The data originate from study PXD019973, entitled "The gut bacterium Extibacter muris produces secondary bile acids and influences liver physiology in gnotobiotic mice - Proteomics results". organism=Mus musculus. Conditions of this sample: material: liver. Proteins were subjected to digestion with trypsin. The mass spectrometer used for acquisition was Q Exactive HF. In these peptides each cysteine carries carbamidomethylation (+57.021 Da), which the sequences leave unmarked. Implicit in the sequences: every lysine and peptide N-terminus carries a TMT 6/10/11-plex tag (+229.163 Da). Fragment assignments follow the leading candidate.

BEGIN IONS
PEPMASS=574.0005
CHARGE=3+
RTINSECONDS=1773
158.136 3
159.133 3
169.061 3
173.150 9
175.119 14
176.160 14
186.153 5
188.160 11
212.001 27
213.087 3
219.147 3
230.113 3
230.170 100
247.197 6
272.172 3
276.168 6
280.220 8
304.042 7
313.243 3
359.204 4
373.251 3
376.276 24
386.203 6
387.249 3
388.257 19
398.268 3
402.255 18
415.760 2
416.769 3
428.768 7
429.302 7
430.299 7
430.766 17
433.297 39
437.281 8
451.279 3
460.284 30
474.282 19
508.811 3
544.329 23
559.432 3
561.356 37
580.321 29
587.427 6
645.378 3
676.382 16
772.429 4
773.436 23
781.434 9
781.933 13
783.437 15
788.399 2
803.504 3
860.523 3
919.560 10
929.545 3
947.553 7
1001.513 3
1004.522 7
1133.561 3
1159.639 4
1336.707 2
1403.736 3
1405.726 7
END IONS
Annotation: {"y1": 175.12, "y7": 773.44, "y11": 1133.56, "b1": 587.43, "b4": 860.52, "b4++": 430.77, "b5": 947.55, "b5++": 474.28, "b5-H2O": 929.55, "a1": 559.43, "a5": 919.56, "whole tag": 230.17}
Match: KSDASAVMSPLR, 0.90
PTMs: only the fixed ones
Elemental formula: C68[13C]8H132N18[15N]2O22S
Precursor mass error: +2.4 ppm
Cleavages seen: 4 of 11
Source protein: DENN domain-containing protein 5A (Dennd5a, Q6PAL8)
Observed mass: 1718.980 Da